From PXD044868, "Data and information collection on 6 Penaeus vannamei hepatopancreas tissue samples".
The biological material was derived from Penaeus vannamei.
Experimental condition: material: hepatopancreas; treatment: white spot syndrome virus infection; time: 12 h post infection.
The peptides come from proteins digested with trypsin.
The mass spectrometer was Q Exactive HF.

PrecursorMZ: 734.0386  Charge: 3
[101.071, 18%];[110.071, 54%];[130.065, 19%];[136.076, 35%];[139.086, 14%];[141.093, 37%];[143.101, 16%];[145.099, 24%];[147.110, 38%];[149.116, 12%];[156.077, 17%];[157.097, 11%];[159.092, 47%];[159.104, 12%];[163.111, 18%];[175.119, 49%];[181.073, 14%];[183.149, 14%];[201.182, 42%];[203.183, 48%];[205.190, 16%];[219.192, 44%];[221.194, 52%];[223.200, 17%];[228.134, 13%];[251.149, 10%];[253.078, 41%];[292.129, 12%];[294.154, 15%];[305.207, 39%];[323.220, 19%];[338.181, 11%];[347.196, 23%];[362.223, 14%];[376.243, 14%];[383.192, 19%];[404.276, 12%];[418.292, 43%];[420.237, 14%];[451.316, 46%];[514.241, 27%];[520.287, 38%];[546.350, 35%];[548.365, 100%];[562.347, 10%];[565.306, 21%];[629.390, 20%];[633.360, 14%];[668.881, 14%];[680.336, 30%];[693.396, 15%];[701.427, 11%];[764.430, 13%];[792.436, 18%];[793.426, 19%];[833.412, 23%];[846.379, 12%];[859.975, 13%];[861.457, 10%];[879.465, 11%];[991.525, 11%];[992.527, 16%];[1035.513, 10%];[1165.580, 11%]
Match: (+304.21)-LQM(+15.99)AQSDANQIN(+0.98)NLYR (85%); or something unlisted (15%)
Mods: an iTRAQ 8-plex tag on the N-terminus, oxidation on M3 and deamidation on N12
Formula: C85[13C]7H150N27[15N]O32S
Precursor error: +1.9 ppm
Share of listed intensity explained: 22%
Bond coverage: 10 of 15
Precursor neutral mass: 2199.094 Da
Residues whose order the peaks leave open: Q5-A8, N9-Q10, N13-L14
Peak labels:
- imm(Q), 101.071
- imm(Y), 136.076
- y1, 175.119
- y2, 338.181
- b1, 418.292
- b2, 546.350
- y4, 565.306
- b3-CH4SO, 629.390
- y5, 680.336
- b3, 693.396
- b4, 764.430
- y6, 793.426
- y8, 1035.513
- b8, 1165.580